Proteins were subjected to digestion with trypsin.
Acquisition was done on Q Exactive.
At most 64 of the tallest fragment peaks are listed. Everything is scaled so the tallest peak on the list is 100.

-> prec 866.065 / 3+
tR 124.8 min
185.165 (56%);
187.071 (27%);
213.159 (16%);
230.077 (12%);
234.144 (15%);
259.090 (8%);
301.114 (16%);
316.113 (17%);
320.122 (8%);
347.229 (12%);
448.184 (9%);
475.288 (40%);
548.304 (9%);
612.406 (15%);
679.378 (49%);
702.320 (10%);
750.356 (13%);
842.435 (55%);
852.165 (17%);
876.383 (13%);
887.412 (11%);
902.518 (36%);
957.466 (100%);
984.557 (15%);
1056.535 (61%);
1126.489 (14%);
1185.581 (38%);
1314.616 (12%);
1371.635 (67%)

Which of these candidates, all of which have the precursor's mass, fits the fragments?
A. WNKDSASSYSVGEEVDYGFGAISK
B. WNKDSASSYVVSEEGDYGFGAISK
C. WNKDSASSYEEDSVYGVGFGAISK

WNKDSASSYSVGEEVDYGFGAISK, candidate A. Matching the b and y ions to the spectrum gives 13 for A, 8 for B and 6 for C.

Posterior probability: 99%
Fragment matches:
* 234.144 = y2
* 347.229 = y3
* 475.288 = y5
* 679.378 = y7
* 842.435 = y8
* 957.466 = y9
* 1056.535 = y10
* 1185.581 = y11
* 1314.616 = y12
* 1371.635 = y13
* 702.320 = b6
* 876.383 = b8
* 1126.489 = b10
* 187.071 = GE internal
* 259.090 = EE internal
* 316.113 = GEE internal